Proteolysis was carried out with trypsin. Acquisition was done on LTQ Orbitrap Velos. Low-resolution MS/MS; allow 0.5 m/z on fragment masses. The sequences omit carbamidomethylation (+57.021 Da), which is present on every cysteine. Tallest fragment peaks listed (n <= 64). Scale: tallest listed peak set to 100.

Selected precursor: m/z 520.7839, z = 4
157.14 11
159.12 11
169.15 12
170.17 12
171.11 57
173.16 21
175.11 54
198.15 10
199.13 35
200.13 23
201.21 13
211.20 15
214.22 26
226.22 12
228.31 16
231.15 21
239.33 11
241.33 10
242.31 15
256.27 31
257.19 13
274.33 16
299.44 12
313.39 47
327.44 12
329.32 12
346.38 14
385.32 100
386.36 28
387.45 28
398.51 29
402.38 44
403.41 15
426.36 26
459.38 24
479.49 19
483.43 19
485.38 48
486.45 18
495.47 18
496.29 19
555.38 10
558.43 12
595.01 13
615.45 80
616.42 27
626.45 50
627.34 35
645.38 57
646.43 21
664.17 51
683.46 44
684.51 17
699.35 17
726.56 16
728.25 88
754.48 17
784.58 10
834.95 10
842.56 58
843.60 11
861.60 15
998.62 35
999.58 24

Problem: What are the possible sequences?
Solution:
- RVEQLGASLKHSEEELVR, 99%

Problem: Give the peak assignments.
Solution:
mz,ion
157.14,y1-H2O
175.11,y1
228.31,a2
256.27,b2
274.33,y2
385.32,b3
386.36,b3+i
496.29,b4-NH3
626.45,b5
645.38,y5
646.43,y5+i
664.17,y11^2
683.46,b6
684.51,b6+i
726.56,a7
728.25,y13^2
754.48,b7
784.58,y14^2
861.60,y7
998.62,y8
999.58,y8+i

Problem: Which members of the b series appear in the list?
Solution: b2, b3, b5, b6 and b7.

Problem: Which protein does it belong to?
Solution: Nuclear mitotic apparatus protein 1 (NUMA1, A0A8V0XFM5), residues 769 to 786; it is shared, with other genes numbering 1.

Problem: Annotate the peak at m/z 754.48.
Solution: Ion b7 is the peak at m/z 754.48: the first 7 residues (RVEQLGA), charge 1+.

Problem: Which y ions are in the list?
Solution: y1, y2, y5, y7, y8, y11, y13 and y14.